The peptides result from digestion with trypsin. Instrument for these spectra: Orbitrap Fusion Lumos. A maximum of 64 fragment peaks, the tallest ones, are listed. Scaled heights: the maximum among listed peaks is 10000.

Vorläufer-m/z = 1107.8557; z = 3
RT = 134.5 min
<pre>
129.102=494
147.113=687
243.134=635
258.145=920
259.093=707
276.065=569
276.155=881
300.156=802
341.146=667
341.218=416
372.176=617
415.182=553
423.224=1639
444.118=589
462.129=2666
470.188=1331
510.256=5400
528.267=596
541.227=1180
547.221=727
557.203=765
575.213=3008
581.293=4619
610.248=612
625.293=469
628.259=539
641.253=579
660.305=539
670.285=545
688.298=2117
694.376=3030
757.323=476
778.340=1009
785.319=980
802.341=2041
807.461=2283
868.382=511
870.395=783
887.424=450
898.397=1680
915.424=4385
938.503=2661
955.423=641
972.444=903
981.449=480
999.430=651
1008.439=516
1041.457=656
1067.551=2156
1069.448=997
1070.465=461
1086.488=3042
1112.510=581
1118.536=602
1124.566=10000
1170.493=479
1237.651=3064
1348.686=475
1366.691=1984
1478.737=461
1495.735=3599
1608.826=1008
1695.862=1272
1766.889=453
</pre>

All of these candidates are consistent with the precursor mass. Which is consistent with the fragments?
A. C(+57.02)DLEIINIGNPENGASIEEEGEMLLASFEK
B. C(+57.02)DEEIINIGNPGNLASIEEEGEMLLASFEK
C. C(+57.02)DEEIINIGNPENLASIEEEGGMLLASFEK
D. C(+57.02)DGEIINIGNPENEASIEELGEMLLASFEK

D = C(+57.02)DGEIINIGNPENEASIEELGEMLLASFEK. b and y ions matched to peaks: 11 for A, 11 for B, 9 for C and 25 for D.

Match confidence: 0.99
Interpreted peaks:
ion	m/z
y10	1124.57
y4	510.26
y5	581.29
b8	915.42
y13	1495.74
y11	1237.65
b10	1086.49
y6	694.38
b5	575.21
b4	462.13
y8	938.50
y7	807.46
y9	1067.55
b6	688.30
b7	802.34
y12	1366.69
b8-NH3	898.40
y3	423.22
int PENE	470.19
y15	1695.86
int PENEA	541.23
y14	1608.83
b7-NH3	785.32
y2-H2O	258.15
b9	972.44
y2	276.16
int GEI	300.16
b5-H2O	557.20
a5	547.22
int EE	259.09
y1	147.11
int NPE	341.15
b9-NH3	955.42
int EI	243.13
int IEE	372.18
y20++	1118.54
b4-H2O	444.12
b2	276.07
int DGEI	415.18
b6-H2O	670.29
int PENEAS	628.26
a6	660.31
y1-H2O	129.10
y12-H2O	1348.69
y16	1766.89
a8	887.42
int IIN	341.22